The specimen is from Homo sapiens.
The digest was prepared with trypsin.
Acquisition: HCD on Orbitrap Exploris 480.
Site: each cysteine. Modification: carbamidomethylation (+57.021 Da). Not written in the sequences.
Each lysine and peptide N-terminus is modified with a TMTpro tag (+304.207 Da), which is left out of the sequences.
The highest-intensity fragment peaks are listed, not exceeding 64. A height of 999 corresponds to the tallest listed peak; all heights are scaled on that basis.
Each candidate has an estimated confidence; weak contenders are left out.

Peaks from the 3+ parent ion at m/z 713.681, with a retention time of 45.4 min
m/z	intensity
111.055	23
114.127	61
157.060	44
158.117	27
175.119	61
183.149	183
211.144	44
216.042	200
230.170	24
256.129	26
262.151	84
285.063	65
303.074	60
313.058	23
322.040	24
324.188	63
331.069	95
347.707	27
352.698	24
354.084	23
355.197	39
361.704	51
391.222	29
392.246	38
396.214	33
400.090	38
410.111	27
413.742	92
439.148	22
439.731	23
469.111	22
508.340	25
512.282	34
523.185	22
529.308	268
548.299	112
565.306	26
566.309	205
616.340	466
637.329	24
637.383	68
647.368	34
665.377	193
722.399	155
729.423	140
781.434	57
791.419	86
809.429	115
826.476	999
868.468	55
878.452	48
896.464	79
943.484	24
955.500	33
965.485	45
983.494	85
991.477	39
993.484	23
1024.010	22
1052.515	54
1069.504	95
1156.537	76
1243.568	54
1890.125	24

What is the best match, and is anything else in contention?
1. SSSVGSSSSY[Phospho]PISPAVSR | near certain

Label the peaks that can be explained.
y(1)+ (175.119); internal PI-CO (183.149); internal PI (211.144); imm. Y(ph) (216.042); internal SPA (256.129); y(2)+ (262.151); internal SY[Phospho]-CO (303.074); internal SY[Phospho]-H2O (313.058); internal SY[Phospho] (331.069); internal SPAV (355.197); b(1)+ (392.246); y(8)++ (413.742); y(5)-NH3+ (512.282); y(5)+ (529.308); b(3)-H2O+ (548.299); b(3)+ (566.309); y(6)+ (616.340); a(4)+ (637.383); b(4)-H2O+ (647.368); b(4)+ (665.377); b(5)+ (722.399); y(7)+ (729.423); a(6)+ (781.434); b(6)-H2O+ (791.419); b(6)+ (809.429); y(8)+ (826.476); a(7)+ (868.468); b(7)-H2O+ (878.452); b(7)+ (896.464); a(8)+ (955.500); b(8)-H2O+ (965.485); b(8)+ (983.494); b(9)-H2O+ (1052.515); y(9)+ (1069.504); y(10)+ (1156.537); y(11)+ (1243.568)

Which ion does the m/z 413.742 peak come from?
Ion: y(8)++. m/z: 413.742. Corresponds to the last 8 residues (PISPAVSR), charge 2+.

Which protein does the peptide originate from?
Plectin (PLEC, Q15149), residues 4384 to 4401.

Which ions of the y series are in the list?
y1, y2, y5, y6, y7, y8, y9, y10 and y11.